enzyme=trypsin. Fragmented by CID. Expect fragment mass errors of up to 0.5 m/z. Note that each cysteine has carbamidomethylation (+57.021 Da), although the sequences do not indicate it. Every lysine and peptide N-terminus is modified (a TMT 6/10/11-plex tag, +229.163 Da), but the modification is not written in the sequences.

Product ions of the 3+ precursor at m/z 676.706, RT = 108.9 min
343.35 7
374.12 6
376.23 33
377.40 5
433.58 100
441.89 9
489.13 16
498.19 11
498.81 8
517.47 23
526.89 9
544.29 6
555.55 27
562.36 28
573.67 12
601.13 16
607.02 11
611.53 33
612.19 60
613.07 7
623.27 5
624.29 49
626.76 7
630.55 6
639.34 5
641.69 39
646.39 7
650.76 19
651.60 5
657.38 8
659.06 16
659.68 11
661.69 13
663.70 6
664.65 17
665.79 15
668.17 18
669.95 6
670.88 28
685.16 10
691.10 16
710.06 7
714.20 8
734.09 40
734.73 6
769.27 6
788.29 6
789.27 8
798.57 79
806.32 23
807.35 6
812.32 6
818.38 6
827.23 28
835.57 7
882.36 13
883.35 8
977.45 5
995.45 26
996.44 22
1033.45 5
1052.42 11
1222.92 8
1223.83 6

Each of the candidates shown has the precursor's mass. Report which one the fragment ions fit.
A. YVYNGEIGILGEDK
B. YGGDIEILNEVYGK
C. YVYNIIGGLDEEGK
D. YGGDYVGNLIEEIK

C, peptide YVYNIIGGLDEEGK.

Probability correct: 99%
Marked peaks:
  376.23 y1+
  433.58 y2+
  562.36 y3+
  691.10 y4+
  806.32 y5+
  489.13 y7++
  1033.45 y8+
  517.47 y8++
  573.67 y9++
  630.55 y10++
  769.27 b4+
  882.36 b5+
  441.89 b5++
  995.45 b6+
  1052.42 b7+
  526.89 b7++
  555.55 b8++
  612.19 b9++
  734.09 b11++
  798.57 b12++
  827.23 b13++
  544.29 y3-H2O+
  788.29 y5-H2O+
  977.45 b6-H2O+
  789.27 y5-NH3+ or b12-H2O++
  670.88 precursor-H2O+++
  377.40 y1+ isotope
  807.35 y5+ isotope
  883.35 b5+ isotope